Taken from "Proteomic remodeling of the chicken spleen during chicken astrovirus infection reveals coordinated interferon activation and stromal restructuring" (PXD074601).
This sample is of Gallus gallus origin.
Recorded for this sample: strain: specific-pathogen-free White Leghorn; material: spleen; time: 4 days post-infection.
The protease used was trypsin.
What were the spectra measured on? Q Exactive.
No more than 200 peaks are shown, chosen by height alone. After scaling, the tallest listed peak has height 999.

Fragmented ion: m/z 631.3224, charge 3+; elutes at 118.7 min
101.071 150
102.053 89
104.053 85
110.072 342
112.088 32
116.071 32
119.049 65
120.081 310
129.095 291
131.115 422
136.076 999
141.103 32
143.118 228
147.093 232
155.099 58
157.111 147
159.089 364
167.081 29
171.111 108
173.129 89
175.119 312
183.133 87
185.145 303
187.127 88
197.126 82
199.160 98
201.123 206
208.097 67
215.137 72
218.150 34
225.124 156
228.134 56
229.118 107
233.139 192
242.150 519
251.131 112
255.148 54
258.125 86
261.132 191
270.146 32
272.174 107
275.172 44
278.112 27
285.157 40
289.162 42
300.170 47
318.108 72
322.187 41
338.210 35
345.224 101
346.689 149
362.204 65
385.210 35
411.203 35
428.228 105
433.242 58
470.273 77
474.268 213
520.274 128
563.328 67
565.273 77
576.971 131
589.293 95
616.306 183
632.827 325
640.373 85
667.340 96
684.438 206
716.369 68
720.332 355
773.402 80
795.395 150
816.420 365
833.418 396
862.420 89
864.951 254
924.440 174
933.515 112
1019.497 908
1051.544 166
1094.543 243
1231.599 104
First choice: YPSLSLHGIEGAFSASGAK (very strong, 99%)
Modified residues: none | Formula: C85H130N22O27 | Calculated monoisotopic mass: 1890.9476 Da | Error: -1.2 ppm | Explained intensity: 38% | Cleavages seen: 14 of 18 | Neutral mass: 1890.945 Da | Stretches of unproven order: S3-L4, S5-L6, G11-A12, A18-K19
Peak annotations: 218.150 = y2, 275.172 = y3, 362.204 = y4, 433.242 = y5, 520.274 = y6, 667.340 = y7, 795.395 = y9, 924.440 = y10, 1094.543 = y12, 1231.599 = y13, 616.306 = y13(2+), 716.369 = y15(2+), 816.420 = y17(2+), 864.951 = y18(2+), 576.971 = y18(3+), 428.228 = b8(2+), 201.123 = y2-17, 1019.497 = y11-18, 385.210 = internal PSLS, 110.072 = imm(H), 120.081 = imm(F), 136.076 = imm(Y)
Likely interfering peptide: LQWLMDEGLR (2+), giving 175.119 = y1, 242.150 = b2, 345.224 = y3, 474.268 = y4, 589.293 = y5, 720.332 = y6, 833.418 = y7